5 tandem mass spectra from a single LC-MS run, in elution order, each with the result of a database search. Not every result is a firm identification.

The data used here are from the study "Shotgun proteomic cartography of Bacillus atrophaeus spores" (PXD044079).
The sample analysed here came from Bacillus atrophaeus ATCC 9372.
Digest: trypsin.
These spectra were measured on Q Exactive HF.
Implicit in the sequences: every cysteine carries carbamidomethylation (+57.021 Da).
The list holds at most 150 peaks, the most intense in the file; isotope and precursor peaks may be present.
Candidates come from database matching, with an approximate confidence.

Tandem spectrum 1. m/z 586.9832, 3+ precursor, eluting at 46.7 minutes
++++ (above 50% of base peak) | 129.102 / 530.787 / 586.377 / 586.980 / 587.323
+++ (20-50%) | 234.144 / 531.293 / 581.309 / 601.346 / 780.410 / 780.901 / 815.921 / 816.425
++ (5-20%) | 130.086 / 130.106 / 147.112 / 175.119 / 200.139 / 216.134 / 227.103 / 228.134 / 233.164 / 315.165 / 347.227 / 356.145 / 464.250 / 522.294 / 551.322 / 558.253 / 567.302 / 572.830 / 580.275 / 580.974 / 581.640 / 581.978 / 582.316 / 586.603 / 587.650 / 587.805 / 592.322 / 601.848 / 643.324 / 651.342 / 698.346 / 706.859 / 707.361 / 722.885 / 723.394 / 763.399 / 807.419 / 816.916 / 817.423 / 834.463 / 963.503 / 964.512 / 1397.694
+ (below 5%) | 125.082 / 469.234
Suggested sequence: KADQN(+0.98)GGIRLETQLSK, probability 95%
Mods: deamidation on N5
Stretches of unproven order: Q4-N5, G6-Q13
Assignments:
mz,ion
586.980,prec+++
129.102,y1-H2O
815.921,y15++
601.346,y11++
234.144,y2
816.425,y15++ isotope
581.309,prec-NH3+++
780.410,y14++
581.640,prec-NH3+++ isotope
147.112,y1
722.885,y13++
706.859,b13++
130.086,y1-NH3
581.978,prec-NH3+++ 2nd isotope
216.134,y2-H2O
707.361,b13++ isotope
698.346,b13-NH3++
228.134,int(GGI)
601.848,y11++ isotope
347.227,y3
200.139,b2
558.253,b5
580.974,prec-H2O+++
582.316,prec-NH3+++ 3rd isotope
763.399,b14++
315.165,b3
130.106,y1-H2O isotope

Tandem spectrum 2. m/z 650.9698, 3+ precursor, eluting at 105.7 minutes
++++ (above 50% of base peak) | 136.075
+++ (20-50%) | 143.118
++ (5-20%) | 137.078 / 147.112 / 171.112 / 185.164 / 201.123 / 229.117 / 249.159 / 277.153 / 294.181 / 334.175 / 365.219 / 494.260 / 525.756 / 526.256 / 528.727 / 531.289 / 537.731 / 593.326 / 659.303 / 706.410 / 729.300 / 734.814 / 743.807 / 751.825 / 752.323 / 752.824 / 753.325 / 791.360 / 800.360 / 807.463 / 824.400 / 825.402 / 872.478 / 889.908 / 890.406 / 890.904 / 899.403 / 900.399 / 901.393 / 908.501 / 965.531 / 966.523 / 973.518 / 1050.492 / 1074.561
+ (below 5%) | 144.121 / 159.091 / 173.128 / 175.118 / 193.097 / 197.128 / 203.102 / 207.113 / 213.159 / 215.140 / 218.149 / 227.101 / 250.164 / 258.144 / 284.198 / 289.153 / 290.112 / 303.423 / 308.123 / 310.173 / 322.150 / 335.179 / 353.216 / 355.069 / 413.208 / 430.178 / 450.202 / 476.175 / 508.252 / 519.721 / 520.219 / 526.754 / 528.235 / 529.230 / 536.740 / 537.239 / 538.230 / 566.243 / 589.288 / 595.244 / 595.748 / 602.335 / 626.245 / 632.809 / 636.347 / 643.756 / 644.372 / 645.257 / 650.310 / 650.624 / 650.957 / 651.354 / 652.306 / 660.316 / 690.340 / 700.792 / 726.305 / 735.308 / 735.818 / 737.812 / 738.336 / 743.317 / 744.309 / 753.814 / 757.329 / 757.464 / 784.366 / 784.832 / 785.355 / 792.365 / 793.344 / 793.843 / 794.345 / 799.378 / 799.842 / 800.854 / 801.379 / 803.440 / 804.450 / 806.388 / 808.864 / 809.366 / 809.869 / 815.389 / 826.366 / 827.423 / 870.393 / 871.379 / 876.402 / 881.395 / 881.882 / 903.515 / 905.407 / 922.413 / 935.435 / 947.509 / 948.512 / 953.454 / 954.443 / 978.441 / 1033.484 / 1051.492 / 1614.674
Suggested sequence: GLYLSIDDPEGMRDAFK with an aluminium ion in place of three protons (+23.958 Da); the site is not settled, probability 90%
Assignments:
mz,ion
136.075,Imm-Y
143.118,a2
147.112,y1
525.756,y9++
334.175,b3
201.123,int(LS)
824.400,y7
365.219,y3
752.824,y13++
171.112,b2
526.256,y9++ isotope
1050.492,y9
753.325,y13++ isotope
137.078,Imm-Y isotope
800.360,y14-H2O++
743.807,y13-H2O++
901.393,b8
825.402,y7 isotope
294.181,y2
277.153,y2-NH3
229.117,int(ID)
173.128,int(LS-CO)
1051.492,y9 isotope
809.366,y14++
526.754,y9++ 2nd isotope
953.454,y8
643.756,y11-H2O++
700.792,y12-NH3++
744.309,y13-H2O++ isotope
881.882,y15-H2O++
636.347,y5
227.101,int(PE)
335.179,b3 isotope
935.435,y8-H2O
595.244,y10++
806.388,y7-H2O
595.748,y10++ isotope
1033.484,y9-NH3
809.869,y14++ isotope
784.832,b14-H2O++
144.121,a2 isotope

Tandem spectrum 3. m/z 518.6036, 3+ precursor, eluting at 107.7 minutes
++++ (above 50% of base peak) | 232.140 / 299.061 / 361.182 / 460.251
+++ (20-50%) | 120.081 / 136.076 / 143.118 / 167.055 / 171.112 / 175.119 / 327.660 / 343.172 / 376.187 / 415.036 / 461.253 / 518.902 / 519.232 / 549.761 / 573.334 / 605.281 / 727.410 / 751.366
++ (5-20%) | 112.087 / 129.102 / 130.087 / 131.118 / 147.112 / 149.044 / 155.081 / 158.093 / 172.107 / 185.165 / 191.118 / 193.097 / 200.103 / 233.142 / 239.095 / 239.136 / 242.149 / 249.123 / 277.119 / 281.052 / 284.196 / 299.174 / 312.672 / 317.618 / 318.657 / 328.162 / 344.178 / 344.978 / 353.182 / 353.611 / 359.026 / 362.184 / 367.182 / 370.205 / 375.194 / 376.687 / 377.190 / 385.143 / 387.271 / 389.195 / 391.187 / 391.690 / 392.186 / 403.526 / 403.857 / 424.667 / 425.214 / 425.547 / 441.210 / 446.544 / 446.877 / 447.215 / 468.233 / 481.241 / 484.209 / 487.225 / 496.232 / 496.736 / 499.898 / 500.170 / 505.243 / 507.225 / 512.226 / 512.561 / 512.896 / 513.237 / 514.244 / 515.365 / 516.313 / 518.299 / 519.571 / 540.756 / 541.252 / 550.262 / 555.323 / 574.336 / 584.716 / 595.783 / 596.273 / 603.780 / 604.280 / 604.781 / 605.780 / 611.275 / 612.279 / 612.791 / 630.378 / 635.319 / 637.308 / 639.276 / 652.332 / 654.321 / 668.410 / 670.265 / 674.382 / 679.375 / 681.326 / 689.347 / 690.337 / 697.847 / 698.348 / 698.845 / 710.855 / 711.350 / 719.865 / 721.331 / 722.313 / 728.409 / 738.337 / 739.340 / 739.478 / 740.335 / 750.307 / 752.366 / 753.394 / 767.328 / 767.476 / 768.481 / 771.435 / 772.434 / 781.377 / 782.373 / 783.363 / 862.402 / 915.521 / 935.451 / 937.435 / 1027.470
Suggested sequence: LGIQAFEPTLVEGR plus an aluminium ion in place of three protons (+23.958 Da), site not determined, probability 90%
Assignments:
mz,ion
460.251,y4
361.182,y3
232.140,y2
343.172,y3-H2O
143.118,a2
120.081,Imm-F
171.112,b2
573.334,y5
175.119,y1
461.253,y4 isotope
674.382,y6
362.184,y3 isotope
500.170,int(QAFE(+23.96))
771.435,y7
783.363,b7
158.093,y1-NH3
862.402,b8-H2O
284.196,b3
772.434,y7 isotope
370.205,int(GIQA)
233.142,y2 isotope
344.178,y3-H2O isotope
112.087,Imm-R-NH3
574.336,y5 isotope
555.323,y5-H2O

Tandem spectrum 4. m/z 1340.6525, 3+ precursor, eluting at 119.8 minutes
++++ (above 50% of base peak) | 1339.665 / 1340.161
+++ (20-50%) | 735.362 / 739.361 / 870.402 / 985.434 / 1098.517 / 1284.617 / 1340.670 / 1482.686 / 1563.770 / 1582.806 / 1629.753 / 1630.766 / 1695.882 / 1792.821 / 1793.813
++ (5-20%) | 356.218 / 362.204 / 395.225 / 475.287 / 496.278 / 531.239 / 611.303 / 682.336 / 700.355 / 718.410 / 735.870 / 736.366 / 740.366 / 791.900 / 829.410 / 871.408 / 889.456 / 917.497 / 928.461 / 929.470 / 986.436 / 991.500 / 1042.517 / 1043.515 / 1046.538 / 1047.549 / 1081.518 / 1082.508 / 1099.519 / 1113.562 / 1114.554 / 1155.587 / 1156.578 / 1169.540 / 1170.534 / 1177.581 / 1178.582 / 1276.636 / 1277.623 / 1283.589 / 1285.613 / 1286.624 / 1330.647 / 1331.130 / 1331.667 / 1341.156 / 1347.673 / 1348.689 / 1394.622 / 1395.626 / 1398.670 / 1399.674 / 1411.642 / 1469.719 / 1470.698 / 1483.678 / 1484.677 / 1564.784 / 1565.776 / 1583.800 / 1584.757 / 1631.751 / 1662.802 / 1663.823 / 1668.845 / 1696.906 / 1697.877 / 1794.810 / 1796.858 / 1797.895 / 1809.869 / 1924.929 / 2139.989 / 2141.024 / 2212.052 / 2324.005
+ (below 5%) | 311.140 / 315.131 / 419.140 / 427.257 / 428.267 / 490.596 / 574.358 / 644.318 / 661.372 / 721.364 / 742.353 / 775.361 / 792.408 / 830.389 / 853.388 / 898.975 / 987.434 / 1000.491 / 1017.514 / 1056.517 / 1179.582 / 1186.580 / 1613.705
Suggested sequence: VSERLDEVNLENALITSDNIYFAQNALDMGADTFTK via the M+2 peak, probability 98%
Mods: none
Stretches of unproven order: V1-D6, S17-I20, F34-K36
Assignments:
mz,ion
1695.882,b15
735.362,b13++
1792.821,y16
1793.813,y16 isotope
985.434,y9
1482.686,y14
739.361,y7
870.402,y8
1629.753,y15
1582.806,b14
1098.517,y10
1284.617,b11
1630.766,y15 isotope
1583.800,b14 isotope
1283.589,y12
1483.678,y14 isotope
735.870,b13++ isotope
1469.719,b13
1285.613,b11 isotope
1169.540,y11
928.461,b8
1794.810,y16 2nd isotope
1411.642,y13
496.278,y4
829.410,b7
611.303,y5
986.436,y9 isotope
1484.677,y14 2nd isotope
700.355,b6
1099.519,y10 isotope
929.470,b8 isotope
1398.670,b12
736.366,b13++ 2nd isotope
871.408,y8 isotope
1394.622,y13-NH3
1155.587,b10
740.366,y7 isotope
1042.517,b9
1170.534,y11 isotope
682.336,y6
1399.674,b12 isotope
1395.626,y13-NH3 isotope
791.900,b14++
1113.562,b20++
1043.515,b9 isotope
1286.624,b11 2nd isotope
991.500,b18-NH3++
395.225,y3
987.434,y9 2nd isotope
1186.580,b21-NH3++
721.364,y7-H2O
853.388,y8-NH3
311.140,int(YF)
898.975,b16++
792.408,b14++ isotope
315.131,int(ENA)

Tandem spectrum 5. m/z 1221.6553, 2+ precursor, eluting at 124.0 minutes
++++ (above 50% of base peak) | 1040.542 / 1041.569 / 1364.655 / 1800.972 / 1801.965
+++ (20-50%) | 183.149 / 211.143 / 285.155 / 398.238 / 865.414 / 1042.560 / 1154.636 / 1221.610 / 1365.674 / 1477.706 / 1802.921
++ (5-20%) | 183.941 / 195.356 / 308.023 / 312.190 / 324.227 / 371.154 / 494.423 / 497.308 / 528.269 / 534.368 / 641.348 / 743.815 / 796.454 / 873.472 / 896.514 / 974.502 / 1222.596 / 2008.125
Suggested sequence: SETPILPIIIGEEALAQQFSER via the M+1 peak, probability 60%; else none of these, probability 40%
Assignments:
mz,ion
1800.972,y16
1801.965,y16 isotope
1364.655,y12
865.414,y7
1477.706,y13
324.227,int(PIL)
528.269,b5
641.348,b6
534.368,int(PILPI)
312.190,int(TPI)